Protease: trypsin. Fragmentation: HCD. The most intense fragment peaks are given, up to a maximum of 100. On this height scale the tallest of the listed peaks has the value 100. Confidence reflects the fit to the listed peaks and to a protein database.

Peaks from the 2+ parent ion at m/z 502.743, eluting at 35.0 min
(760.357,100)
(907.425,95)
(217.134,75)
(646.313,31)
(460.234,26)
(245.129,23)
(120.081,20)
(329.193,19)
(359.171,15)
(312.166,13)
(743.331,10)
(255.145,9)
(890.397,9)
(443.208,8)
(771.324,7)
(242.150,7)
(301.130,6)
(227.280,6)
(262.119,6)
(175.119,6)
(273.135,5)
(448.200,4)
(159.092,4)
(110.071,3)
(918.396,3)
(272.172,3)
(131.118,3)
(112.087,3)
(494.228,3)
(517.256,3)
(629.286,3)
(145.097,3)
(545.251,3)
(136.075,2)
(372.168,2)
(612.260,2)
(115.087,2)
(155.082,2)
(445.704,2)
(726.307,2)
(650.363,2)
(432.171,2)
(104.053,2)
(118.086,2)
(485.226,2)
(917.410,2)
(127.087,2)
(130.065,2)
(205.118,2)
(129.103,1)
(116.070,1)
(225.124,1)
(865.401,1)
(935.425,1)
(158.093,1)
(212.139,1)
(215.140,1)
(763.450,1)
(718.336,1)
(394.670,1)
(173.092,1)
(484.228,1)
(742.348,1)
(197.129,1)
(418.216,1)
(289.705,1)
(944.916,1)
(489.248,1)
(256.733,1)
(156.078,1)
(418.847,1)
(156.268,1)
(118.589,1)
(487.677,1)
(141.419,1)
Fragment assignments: y1 (175.119); y2 (272.172); y3 (329.193); y4 (460.234); y5 (646.313); y6 (760.357); y7 (907.425); b2 (245.129); b3 (359.171); b4 (545.251); y1-NH3 (158.093); y2-NH3 (255.145); y3-NH3 (312.166); y4-NH3 (443.208); y5-NH3 (629.286); y6-NH3 (743.331); y6-NH3²⁺ (372.168); y7-NH3 (890.397); y7-NH3²⁺ (445.704); a2 (217.134); a4 (517.256); p-NH3²⁺ (494.228); int GP-CO (127.087); int GP (155.082); int FN (262.119); int NW-CO (273.135); int NW (301.130); int NWM (432.171); int FNW (448.200); immonium M (104.053); immonium R-NH3 (112.087); immonium F (120.081); immonium W (159.092)
Top hit: PFNWMGPR
Confidence: 0.99
Other candidates: none found
Calculated mass: 1003.4698 Da | Explained intensity: 86% | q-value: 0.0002 | Observed mass: 1003.471 Da | Order taken from the database: none